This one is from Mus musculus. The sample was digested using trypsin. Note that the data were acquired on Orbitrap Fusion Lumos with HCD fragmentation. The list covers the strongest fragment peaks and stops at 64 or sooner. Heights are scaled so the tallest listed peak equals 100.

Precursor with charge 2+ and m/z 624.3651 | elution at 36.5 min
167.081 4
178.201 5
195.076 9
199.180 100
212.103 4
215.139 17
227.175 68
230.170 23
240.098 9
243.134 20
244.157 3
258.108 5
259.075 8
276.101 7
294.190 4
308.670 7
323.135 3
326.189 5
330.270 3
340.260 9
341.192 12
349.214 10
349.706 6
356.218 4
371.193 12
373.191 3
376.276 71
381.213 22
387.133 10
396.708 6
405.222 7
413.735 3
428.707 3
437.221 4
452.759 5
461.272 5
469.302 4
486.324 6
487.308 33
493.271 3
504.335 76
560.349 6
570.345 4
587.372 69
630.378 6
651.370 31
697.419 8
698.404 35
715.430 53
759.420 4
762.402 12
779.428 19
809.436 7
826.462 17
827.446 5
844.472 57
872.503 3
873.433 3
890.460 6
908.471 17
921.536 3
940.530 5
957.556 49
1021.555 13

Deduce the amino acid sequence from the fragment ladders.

The neutral mass is 1246.716 Da for the 2+ precursor at m/z 624.3651.

From a start of water plus a proton (19.018), the y ions read from the C-terminal end:
y1 376.276: +357.258 = K(+229.16)
y2 504.335: +128.059 = Q
y3 651.370: +147.035 = M(+15.99)
y4 779.428: +128.058 = Q
y5 908.471: +129.043 = E
y6 1021.555: +113.084 = L/I
From the last y ion to the intact peptide (MH+): 226.17 = tentatively L/I + L/I

The b-ion series, read from the N-terminus, with a start of 1.007 (one proton):
b2 227.175: +226.168 = tentatively L/I + L/I
b3 340.260: +113.085 = L/I
b4 469.302: +129.042 = E

Sequence with mass gaps: <gap 226.168>LEQM(+15.99)QK(+229.16). L = Leu or Ile.

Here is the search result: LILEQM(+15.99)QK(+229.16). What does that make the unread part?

- LI: calculated 226.168, observed 226.168
Total: 1246.716 Da calculated, 1246.716 Da from the precursor.

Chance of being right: 99%
Identified fragments:
- a2, 199.180
- int. LE-CO, 215.139
- b2, 227.175
- tag ion, 230.170
- int. EQ-H2O, 240.098
- int. LE, 243.134
- int. EQ, 258.108
- int. QM(+15.99), 276.101
- b3, 340.260
- int. ILE, 356.218
- int. LEQ, 371.193
- y1, 376.276
- b4, 469.302
- y2-H2O, 486.324
- y2-NH3, 487.308
- y2, 504.335
- y3-CH4SO, 587.372
- y3, 651.370
- y4-CH4SO, 715.430
- y4-NH3, 762.402
- y4, 779.428
- y5-CH4SO, 844.472
- y5-H2O, 890.460
- y5, 908.471
- y6-CH4SO, 957.556
- y6, 1021.555